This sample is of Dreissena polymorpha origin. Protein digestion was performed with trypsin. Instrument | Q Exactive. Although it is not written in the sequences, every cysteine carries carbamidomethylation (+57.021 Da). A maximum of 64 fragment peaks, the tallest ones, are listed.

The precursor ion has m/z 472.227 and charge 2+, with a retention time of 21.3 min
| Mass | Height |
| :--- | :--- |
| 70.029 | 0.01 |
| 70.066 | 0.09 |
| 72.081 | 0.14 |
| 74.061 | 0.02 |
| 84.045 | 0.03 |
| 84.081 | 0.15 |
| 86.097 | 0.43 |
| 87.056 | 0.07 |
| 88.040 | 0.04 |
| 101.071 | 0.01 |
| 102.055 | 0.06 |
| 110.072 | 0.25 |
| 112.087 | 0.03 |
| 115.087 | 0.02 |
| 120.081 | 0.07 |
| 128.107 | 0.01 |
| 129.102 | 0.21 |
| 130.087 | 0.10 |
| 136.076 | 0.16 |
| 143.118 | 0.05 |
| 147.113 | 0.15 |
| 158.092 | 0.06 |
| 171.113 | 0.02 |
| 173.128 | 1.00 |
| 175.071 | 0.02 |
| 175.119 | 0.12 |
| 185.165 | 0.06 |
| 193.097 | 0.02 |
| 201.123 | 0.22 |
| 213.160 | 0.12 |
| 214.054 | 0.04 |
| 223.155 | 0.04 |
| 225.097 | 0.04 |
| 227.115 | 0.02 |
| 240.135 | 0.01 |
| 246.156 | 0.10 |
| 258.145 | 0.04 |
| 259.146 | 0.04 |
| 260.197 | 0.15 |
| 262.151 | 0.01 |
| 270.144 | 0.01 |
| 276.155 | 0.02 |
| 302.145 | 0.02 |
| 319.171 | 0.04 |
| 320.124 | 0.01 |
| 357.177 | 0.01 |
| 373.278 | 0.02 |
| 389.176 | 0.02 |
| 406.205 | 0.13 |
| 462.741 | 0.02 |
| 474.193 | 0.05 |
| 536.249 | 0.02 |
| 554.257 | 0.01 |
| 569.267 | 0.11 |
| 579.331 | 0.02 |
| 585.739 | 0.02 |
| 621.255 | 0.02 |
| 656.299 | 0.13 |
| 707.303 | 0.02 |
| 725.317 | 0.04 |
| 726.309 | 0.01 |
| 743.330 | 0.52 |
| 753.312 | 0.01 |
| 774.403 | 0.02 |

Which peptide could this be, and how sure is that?
SLSSYSGSR, confident

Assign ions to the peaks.
86.097: Imm-L/I, 112.087: Imm-R-NH3, 136.076: Imm-Y, 158.092: y1-NH3, 173.128: a2, 175.071: int. SS, 175.119: y1, 201.123: b2, 262.151: y2, 270.144: b3-H2O, 302.145: y3-NH3, 319.171: y3, 357.177: b4-H2O, 389.176: y4-NH3, 406.205: y4, 569.267: y5, 656.299: y6, 725.317: y7-H2O, 726.309: y7-NH3, 743.330: y7

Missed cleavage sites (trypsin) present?
None were missed.

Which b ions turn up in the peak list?
b2.

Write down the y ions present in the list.
y1, y2, y3, y4, y5, y6 and y7.

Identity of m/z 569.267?
The peak at m/z 569.267 is y5: the last 5 residues (YSGSR), charge 1+.